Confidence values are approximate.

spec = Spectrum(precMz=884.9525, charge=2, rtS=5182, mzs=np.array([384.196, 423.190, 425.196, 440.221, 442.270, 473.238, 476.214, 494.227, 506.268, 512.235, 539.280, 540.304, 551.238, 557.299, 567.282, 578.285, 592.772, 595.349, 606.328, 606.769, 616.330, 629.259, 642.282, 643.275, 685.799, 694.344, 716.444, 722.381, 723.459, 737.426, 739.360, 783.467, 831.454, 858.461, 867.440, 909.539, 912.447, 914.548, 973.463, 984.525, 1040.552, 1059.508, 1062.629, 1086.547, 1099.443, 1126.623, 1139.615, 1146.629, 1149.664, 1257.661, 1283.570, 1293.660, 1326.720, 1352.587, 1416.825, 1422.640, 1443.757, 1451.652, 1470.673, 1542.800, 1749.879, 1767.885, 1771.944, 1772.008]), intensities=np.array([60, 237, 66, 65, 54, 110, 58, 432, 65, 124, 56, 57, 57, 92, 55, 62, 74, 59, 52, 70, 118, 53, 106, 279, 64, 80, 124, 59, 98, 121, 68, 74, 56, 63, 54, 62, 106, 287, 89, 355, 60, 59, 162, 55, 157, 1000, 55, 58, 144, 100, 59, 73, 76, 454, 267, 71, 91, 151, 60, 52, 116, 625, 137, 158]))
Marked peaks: 423.190 is b4-H2O; 494.227 is b5-H2O; 512.235 is b5; 643.275 is b6; 716.444 is y6; 914.548 is y8; 1126.623 is y10; 1257.661 is y11; 1542.800 is y14
Possible peptides: {"EPVDAMPDPTPFLLAR": "90%"}
From protein: Coiled-coil domain-containing protein 92 (CCDC92, Q53HC0); Location: 235-250; Protein's organism: Homo sapiens; Precursor neutral mass: 1767.890 Da

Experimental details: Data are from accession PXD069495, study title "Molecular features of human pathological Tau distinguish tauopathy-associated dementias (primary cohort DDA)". Sample source (organism): Homo sapiens. Recorded for this sample: material: cerebral cortex; clinical group: Alzheimer disease; extract: sarkosyl-insoluble fraction. The digest was prepared with trypsin. Spectra from timsTOF Pro.